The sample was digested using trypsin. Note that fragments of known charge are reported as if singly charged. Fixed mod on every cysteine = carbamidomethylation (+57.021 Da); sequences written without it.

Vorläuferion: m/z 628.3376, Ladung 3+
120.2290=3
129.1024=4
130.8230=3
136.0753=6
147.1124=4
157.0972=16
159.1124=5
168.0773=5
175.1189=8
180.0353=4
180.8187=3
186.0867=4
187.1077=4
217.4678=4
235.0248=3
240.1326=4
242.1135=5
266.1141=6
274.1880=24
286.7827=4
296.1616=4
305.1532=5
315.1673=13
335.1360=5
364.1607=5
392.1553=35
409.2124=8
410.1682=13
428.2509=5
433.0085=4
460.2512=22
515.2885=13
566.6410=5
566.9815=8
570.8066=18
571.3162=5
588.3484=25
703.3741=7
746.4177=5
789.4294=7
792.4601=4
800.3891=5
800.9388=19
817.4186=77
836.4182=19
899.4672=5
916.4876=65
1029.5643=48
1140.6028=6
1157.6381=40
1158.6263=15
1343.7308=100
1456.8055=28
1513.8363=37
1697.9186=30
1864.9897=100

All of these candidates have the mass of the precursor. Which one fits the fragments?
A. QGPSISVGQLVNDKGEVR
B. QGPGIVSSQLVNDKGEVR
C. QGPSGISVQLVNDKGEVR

QGPSGISVQLVNDKGEVR, labeled C. Matching the b and y ions to the spectrum gives 15 for A, 14 for B and 17 for C.

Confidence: confident
Peak identities:
- 175.1189: y1 +R
- 274.1880: y2 +V
- 460.2512: y4 +GE
- 588.3484: y5 +K
- 703.3741: y6 +D
- 817.4186: y7 +N
- 409.2124: y7++
- 916.4876: y8 +V
- 1029.5643: y9 +L
- 515.2885: y9++
- 1157.6381: y10 +Q
- 1343.7308: y12 +SV
- 1456.8055: y13 +I
- 1513.8363: y14 +G
- 800.9388: y15++ +S
- 1697.9186: y16 +P
- 566.6410: y16+++
- 186.0867: b2 +QG
- 571.3162: y5-NH3
- 800.3891: y7-NH3
- 899.4672: y8-NH3
- 1140.6028: y10-NH3
- 570.8066: y10-NH3++
- 168.0773: b2-H2O
- 266.1141: b3-NH3
- 410.1682: b5-NH3
- 159.1124: internal-SV-CO
- 187.1077: internal-SV
- 242.1135: internal-GPS
- 315.1673: internal-SVQ
- 428.2509: internal-ISVQ